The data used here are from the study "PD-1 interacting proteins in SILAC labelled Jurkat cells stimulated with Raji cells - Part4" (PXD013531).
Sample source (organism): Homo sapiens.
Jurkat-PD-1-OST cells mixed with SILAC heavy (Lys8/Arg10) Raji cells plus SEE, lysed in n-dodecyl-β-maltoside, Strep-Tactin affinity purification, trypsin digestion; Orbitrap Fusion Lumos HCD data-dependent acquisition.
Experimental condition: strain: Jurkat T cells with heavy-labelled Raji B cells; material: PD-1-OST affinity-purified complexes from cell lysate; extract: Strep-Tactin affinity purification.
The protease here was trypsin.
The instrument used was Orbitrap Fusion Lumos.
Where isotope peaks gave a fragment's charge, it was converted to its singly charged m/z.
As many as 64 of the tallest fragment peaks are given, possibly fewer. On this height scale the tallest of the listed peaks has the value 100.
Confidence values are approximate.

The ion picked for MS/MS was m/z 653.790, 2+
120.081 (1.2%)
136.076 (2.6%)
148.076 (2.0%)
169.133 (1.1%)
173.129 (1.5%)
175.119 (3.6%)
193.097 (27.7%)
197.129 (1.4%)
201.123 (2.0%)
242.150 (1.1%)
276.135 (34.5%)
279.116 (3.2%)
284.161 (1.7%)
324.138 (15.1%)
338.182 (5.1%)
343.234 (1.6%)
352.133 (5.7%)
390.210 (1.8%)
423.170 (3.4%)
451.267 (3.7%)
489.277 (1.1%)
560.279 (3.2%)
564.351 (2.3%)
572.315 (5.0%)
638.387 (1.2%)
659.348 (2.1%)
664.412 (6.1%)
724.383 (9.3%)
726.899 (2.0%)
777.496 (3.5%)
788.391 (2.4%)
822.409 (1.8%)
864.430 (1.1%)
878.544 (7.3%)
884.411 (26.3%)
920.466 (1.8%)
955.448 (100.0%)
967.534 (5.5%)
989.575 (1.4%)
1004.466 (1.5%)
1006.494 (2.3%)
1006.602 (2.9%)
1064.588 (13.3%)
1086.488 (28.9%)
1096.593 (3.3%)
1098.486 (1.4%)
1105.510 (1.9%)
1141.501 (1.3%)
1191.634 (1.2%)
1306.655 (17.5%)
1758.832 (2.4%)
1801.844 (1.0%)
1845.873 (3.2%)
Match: (cam)-YMAC(cam)C(cam)LLYR
How sure: 80%
Measured neutral mass: 1305.565 Da
Identified fragments:
136.076	Imm-Y
175.119	y1
193.097	a1
324.138	a2
338.182	y2
352.133	b2
423.170	b3
451.267	y3
564.351	y4
724.383	y5
884.411	y6
955.448	y7
1086.488	y8